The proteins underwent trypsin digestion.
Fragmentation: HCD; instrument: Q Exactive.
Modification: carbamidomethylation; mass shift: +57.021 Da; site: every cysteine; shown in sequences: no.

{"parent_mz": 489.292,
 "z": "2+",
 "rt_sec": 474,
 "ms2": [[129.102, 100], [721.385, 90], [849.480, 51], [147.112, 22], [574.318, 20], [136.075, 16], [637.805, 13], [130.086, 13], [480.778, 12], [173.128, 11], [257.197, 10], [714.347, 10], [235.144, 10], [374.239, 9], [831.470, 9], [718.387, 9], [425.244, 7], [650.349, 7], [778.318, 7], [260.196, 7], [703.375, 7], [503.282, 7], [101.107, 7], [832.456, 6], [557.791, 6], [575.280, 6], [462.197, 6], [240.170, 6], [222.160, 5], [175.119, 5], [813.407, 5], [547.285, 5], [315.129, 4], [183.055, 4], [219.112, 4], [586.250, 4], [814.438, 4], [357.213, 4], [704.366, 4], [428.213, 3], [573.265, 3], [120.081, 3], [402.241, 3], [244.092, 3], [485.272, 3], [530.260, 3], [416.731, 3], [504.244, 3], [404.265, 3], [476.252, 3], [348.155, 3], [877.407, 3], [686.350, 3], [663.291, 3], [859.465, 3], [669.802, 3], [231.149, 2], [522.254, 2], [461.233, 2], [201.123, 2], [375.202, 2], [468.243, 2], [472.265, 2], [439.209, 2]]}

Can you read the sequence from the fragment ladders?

The precursor sits at m/z 489.292 with charge 2+, so the neutral mass is 976.569 Da.

y series, C-terminal end first, starting from the mass of water plus a proton (19.018):
y1 147.112: +128.094 = K
y2 260.196: +113.084 = L/I
y3 374.239: +114.043 = N
y4 503.282: +129.043 = E
y5 574.318: +71.036 = A
y6 721.385: +147.067 = F
y7 849.480: +128.095 = K
Taking the last y ion from MH+ leaves 128.10 = K

Take a proton (1.007) as the start and read the b series from the N-terminus:
b2 257.197: +256.190 = possibly K + K
b3 404.265: +147.068 = F
b 718.387: +314.122 = maybe Q + W; order not shown
b 831.470: +113.083 = L/I
Between the last b ion and the whole peptide (MH+ - H2O): 128.10 = K

This spectrum was matched to KKFAENLK, which has a computed mass of 976.571 Da. The ladders do not distinguish L from I.

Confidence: 0.99
Annotation: y1-18 = 129.102, y6 = 721.385, y7 = 849.480, y1 = 147.112, y5 = 574.318, y1-17 = 130.086, prec-17^2 = 480.778, b2 = 257.197, y3 = 374.239, b7 = 831.470, b6 = 718.387, y7^2 = 425.244, y2 = 260.196, y6-18 = 703.375, y4 = 503.282, a1 = 101.107, y7-17 = 832.456, internal FAEN = 462.197, b2-17 = 240.170, internal AEN = 315.129, internal FA = 219.112, b7-17 = 814.438, y3-17 = 357.213, y6-17 = 704.366, internal AENL = 428.213, immonium F = 120.081, internal EN = 244.092, y4-18 = 485.272, y7-17^2 = 416.731, b3 = 404.265, internal KFAE = 476.252, internal FAE = 348.155